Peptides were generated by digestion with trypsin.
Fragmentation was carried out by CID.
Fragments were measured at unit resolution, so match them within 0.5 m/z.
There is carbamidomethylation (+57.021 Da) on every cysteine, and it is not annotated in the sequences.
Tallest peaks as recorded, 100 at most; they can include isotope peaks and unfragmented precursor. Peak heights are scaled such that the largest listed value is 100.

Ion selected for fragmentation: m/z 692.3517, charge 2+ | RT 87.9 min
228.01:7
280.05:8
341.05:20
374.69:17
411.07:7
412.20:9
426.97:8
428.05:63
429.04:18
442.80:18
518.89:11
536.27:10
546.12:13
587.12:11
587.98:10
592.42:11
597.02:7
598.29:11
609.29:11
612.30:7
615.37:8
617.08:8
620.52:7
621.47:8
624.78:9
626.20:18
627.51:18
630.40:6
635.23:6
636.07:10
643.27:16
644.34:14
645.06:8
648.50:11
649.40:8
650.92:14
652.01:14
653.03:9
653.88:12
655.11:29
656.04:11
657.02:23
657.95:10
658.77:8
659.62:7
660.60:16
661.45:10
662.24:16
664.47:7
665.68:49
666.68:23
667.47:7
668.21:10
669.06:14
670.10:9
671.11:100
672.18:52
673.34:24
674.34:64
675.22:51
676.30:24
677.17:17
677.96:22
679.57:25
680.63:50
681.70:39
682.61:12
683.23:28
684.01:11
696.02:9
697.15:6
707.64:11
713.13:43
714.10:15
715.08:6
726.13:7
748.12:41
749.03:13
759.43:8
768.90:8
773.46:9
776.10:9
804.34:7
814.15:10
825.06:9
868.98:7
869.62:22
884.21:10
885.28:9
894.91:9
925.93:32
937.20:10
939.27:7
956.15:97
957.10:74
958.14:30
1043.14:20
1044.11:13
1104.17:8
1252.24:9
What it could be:
* NLLSPSTPFFFN [95%]
Calculated monoisotopic mass: 1382.6871 Da
Error: +1.3 ppm
Matched intensity: 32%
Cleavages seen: 7 of 11
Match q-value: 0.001
Neutral mass: 1382.689 Da
Cleavage: one end was not made by the enzyme
Fragment assignments: 671.11 y(5); 956.15 y(8); 957.10 y(8) isotope; 428.05 b(4); 672.18 y(5) isotope; 713.13 b(7); 683.23 parent-H2O^2+; 341.05 b(3); 1043.14 y(9); 429.04 b(4) isotope; 714.10 b(7) isotope; 1044.11 y(9) isotope; 280.05 y(2); 1104.17 b(10); 426.97 y(3); 612.30 b(6); 228.01 b(2); 411.07 b(4)-NH3